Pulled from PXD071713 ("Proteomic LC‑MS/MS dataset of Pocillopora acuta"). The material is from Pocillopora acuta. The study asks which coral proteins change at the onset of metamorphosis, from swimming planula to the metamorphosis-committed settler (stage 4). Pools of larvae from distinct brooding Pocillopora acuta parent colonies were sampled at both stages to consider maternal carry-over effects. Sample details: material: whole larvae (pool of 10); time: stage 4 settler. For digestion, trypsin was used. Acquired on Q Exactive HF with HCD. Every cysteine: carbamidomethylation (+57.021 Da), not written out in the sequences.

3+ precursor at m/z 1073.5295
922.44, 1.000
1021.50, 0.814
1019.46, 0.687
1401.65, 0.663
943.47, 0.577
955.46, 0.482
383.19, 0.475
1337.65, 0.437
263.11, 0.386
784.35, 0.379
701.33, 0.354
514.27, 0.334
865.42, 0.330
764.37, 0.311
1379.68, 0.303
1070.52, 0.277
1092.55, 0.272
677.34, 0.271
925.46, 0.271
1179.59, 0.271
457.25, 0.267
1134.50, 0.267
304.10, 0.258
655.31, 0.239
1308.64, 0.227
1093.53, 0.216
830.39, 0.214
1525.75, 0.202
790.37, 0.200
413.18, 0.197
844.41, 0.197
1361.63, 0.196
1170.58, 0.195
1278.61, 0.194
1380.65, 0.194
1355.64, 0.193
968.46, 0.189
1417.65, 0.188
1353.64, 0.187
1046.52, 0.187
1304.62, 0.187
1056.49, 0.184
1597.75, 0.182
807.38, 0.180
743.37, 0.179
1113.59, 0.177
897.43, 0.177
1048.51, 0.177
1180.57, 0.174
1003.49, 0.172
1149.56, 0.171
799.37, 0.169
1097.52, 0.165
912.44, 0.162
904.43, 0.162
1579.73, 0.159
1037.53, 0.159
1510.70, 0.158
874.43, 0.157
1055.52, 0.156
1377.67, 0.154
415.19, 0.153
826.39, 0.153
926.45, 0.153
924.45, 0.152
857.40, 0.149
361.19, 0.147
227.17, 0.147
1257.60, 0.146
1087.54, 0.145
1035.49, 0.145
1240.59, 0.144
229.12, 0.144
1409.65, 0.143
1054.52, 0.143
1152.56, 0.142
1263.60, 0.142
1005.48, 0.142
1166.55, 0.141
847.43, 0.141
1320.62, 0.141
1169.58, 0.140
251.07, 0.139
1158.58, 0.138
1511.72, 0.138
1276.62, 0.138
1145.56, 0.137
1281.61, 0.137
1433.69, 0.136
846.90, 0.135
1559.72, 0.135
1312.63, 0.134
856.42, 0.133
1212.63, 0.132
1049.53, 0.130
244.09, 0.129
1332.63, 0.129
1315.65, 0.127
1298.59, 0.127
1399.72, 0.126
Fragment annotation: 922.44 y10; 1021.50 y11; 943.47 b9; 1337.65 b12-H2O; 784.35 internal PEWLEE; 514.27 y6; 865.42 y9; 764.37 y8; 1379.68 y15; 1092.55 y12; 677.34 y7; 925.46 b9-H2O; 1179.59 y13; 457.25 y5; 655.31 internal PEWLE; 1308.64 y14; 413.18 internal PEW; 844.41 b8; 1361.63 y15-H2O; 1170.58 b11 13C; 1355.64 b12; 1597.75 b14; 1003.49 y11-H2O; 904.43 y10-H2O; 826.39 b8-H2O; 926.45 b9-NH3; 227.17 b2; 1152.56 b11-NH3; 1169.58 b11
Candidates, best first:
1) ILSDASQEVPEWLEEIAESAVGTSYGPAGGR	90%
Modifications: none
Chemical formula: C140H216N36O51
Error: +7.8 ppm
Intensity explained: 39%
Cleavages seen: 17 of 30
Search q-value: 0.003
Measured neutral mass: 3217.567 Da
Residues whose order the peaks leave open: S3-E8, P10-E11, L13-E14, E15-I16, P27-R31